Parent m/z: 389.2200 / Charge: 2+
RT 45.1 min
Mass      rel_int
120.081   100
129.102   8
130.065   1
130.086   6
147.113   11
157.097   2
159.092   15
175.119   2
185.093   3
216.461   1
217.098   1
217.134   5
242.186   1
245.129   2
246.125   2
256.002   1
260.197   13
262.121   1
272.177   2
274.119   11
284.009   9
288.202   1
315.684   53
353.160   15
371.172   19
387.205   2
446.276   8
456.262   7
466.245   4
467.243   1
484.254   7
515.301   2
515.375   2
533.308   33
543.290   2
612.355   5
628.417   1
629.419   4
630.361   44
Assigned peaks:
ion	m/z
y1	147.113
y2	260.197
y3	446.276
y4	533.308
y5	630.361
y5++	315.684
b2	245.129
y1-H2O	129.102
y1-NH3	130.086
y2-H2O	242.186
y4-H2O	515.301
y5-H2O	612.355
a2	217.134
int. PS-CO	157.097
int. PS	185.093
int. SW-CO	246.125
int. SW	274.119
int. PSW-H2O	353.160
int. PSW	371.172
int. SWL	387.205
int. PSWL	484.254
immonium F	120.081
immonium W	159.092
Potential peptides:
* FPSWLK | 99%
PTMs: none | Molecular formula: C40H56N8O8 | Calculated mass: 776.4221 Da | Mass error: +4.3 ppm | Matched intensity: 90%

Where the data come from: This sample is of Homo sapiens origin. The spectra were recorded with HCD fragmentation.